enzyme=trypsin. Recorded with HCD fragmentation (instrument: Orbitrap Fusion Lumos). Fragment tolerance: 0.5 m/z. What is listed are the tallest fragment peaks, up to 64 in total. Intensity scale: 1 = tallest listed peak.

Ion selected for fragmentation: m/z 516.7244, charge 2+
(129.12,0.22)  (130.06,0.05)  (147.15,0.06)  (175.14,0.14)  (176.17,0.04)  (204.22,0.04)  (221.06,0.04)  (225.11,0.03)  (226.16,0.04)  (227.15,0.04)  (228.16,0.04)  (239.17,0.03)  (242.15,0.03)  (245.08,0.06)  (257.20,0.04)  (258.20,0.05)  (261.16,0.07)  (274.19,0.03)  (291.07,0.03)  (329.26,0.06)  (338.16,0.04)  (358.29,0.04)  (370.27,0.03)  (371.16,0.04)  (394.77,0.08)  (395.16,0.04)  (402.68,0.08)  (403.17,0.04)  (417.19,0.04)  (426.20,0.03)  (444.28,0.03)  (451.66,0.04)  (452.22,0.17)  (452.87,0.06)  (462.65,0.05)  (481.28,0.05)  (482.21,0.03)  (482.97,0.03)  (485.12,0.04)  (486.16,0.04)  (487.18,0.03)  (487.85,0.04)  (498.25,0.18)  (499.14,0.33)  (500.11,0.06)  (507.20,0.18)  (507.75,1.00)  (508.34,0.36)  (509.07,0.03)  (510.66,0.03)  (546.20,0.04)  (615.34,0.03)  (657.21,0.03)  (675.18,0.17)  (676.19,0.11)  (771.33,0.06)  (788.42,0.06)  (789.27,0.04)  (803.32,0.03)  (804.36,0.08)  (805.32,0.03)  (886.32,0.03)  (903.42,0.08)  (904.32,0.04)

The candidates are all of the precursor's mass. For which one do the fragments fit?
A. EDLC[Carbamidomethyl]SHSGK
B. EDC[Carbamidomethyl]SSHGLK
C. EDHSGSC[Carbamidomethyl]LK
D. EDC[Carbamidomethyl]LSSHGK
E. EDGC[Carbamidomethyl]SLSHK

EDLC[Carbamidomethyl]SHSGK, option A. Totals of matched b and y ions: 14 for A, 9 for B, 8 for C, 9 for D and 9 for E.

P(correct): 0.99
Identified fragments: y1-H2O = 129.12; y1 = 147.15; y2 = 204.22; b2-H2O = 227.15; b2 = 245.08; y3-NH3 = 274.19; b3 = 358.29; y8(2+) = 452.22; y5-NH3 = 498.25; parent-H2O(2+) = 507.75; y6-H2O = 657.21; y6 = 675.18; y7-NH3 = 771.33; y7 = 788.42; b8 = 886.32; y8 = 903.42; y8 isotope = 904.32